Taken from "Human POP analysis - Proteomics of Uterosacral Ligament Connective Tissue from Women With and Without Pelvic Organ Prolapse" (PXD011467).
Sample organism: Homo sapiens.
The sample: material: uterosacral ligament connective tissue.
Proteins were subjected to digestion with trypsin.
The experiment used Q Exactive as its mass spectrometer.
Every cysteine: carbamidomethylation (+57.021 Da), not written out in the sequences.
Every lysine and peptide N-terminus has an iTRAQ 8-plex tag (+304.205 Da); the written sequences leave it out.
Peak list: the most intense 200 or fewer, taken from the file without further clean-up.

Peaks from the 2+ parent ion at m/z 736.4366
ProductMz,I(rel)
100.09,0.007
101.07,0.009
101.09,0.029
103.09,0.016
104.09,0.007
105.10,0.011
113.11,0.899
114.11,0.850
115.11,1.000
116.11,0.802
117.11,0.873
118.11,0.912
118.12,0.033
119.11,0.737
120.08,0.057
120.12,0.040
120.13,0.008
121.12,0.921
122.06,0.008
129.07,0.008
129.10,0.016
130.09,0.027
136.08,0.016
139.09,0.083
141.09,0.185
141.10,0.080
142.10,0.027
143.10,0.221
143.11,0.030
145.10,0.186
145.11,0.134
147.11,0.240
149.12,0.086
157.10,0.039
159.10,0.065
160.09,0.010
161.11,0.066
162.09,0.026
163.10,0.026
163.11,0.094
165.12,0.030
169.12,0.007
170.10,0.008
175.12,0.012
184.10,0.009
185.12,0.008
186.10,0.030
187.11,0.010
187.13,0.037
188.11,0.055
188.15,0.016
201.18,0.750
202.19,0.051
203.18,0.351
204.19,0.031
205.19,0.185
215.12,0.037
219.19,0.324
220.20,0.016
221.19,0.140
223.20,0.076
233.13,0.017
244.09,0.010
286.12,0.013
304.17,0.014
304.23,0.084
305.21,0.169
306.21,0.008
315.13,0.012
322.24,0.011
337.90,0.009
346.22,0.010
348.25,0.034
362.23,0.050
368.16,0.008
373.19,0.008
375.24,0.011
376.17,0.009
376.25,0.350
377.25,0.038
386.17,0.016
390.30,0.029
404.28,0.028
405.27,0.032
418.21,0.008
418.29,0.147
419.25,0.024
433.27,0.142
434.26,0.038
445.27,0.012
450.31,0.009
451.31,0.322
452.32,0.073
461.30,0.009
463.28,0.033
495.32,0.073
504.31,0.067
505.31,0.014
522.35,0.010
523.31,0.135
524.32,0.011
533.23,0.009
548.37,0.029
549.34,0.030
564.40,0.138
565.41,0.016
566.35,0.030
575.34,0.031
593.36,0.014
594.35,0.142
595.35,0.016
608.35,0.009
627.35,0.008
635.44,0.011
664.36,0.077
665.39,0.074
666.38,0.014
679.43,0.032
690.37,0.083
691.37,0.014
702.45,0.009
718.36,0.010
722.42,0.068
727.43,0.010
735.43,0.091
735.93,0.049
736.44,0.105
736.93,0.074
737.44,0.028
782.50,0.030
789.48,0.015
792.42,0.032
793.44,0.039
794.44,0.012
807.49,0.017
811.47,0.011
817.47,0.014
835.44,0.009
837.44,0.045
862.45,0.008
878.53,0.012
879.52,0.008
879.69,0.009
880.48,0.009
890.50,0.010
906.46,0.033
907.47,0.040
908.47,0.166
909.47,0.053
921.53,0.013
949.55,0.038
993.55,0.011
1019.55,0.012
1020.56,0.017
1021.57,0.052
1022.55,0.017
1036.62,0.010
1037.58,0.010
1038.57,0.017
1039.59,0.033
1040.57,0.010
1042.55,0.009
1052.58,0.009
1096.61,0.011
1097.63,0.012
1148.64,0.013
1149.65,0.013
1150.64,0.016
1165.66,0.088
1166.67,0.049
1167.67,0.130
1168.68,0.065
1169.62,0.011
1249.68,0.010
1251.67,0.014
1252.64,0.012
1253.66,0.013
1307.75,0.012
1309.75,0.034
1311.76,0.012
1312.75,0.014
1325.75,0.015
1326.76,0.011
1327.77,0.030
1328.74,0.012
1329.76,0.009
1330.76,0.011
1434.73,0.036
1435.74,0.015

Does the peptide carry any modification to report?
Negative.

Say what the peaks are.
451.31	y1
564.40	y2
679.43	y3
807.49	y5
878.53	y6
949.55	y7
1096.61	y8
376.25	b1
523.31	b2
594.35	b3
665.39	b4
722.42	b5
793.44	b6
908.47	b7
1021.57	b8
789.48	y5-H2O
348.25	a1
495.32	a2
566.35	a3
993.55	a8
727.43	p-H2O++
736.44	p++
244.09	internal GAD
315.13	internal AGAD
305.21	intact tag
113.11	reporter
114.11	reporter
115.11	reporter
116.11	reporter
117.11	reporter
118.11	reporter
118.12	reporter
119.11	reporter
120.12	reporter
121.12	reporter
306.21	intact tag isotope
377.25	b1 isotope
452.32	y1 isotope
524.32	b2 isotope
595.35	b3 isotope
794.44	b6 isotope
909.47	b7 isotope

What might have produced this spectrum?
- AFAAGADIK (0.99)

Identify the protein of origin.
Enoyl-CoA hydratase, mitochondrial (ECHS1, P30084), residues 93 to 101.

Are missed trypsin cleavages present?
It has none.

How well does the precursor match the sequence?
The theoretical value, m/z 736.4401, yields a relative error of -4.7 ppm.